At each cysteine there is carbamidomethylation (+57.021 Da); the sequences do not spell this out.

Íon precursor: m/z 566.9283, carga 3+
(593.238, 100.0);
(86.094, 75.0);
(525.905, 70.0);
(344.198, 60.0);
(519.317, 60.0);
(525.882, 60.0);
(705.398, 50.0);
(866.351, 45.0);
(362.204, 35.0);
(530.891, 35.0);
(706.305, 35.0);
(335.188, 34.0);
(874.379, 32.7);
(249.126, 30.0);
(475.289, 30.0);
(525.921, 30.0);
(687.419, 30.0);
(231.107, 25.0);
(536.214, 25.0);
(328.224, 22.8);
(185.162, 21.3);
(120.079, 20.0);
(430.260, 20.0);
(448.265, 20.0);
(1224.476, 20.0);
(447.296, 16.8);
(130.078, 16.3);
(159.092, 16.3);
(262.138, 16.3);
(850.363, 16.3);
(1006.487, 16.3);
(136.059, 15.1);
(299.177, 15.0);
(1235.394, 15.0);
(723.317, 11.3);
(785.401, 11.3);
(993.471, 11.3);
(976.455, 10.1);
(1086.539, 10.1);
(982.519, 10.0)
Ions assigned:
m/z 593.238: y5
m/z 86.094: imm. L/I
m/z 344.198: b3-H2O
m/z 866.351: y7
m/z 362.204: b3
m/z 706.305: y6
m/z 249.126: b2
m/z 475.289: b4
m/z 536.214: y4
m/z 328.224: TLL internal
m/z 120.079: imm. F
m/z 1224.476: y10
m/z 447.296: a4
m/z 262.138: y2
m/z 993.471: b8
Top candidate: FTLLPTCCLGNCDK 0.99
PTMs: only the fixed ones; Formula: C71H115N19O23S3; Error: +3.3 ppm; Intensity explained: 45%; Cleavages seen: 8 of 13; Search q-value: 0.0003; Precursor neutral mass: 1697.763 Da

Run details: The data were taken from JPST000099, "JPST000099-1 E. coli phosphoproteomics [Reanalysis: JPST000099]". Species: Escherichia coli. The proteins had been digested by trypsin. Instrument of acquisition: TripleTOF 5600.